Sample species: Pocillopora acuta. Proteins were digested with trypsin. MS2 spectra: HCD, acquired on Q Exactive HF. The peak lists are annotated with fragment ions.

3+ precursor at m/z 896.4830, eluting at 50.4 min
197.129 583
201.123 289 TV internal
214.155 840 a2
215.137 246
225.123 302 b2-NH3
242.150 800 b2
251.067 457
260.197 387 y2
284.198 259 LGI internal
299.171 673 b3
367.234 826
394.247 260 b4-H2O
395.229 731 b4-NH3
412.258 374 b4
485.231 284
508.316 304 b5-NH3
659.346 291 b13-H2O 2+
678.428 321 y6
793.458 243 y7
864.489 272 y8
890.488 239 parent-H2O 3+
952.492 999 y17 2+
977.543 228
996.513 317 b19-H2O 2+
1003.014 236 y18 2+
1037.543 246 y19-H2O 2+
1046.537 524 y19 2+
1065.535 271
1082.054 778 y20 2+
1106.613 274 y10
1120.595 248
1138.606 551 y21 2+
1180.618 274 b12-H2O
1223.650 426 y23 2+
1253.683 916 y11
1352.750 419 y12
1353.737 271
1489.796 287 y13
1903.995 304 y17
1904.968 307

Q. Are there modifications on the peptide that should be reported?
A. The answer is no.

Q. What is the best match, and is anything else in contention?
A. QLGIIASTPTSEHVFELADFATVLK (confidence 99%)

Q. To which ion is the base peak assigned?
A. The peak at m/z 952.492 is the ion y17 2+, which here means the last 17 residues (PTSEHVFELADFATVLK), charge 2+.

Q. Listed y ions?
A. y2, y6, y7, y8, y10, y11, y12, y13, y17, y18, y19, y20, y21 and y23.

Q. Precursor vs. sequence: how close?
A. Referenced to the computed m/z of 896.4812, the error is +2.0 ppm.

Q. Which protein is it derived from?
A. VWFA domain-containing protein (pdam_00014940, A0A3M6US32, Pocillopora damicornis), residues 234 to 258; number of other genes with the same peptide: 1.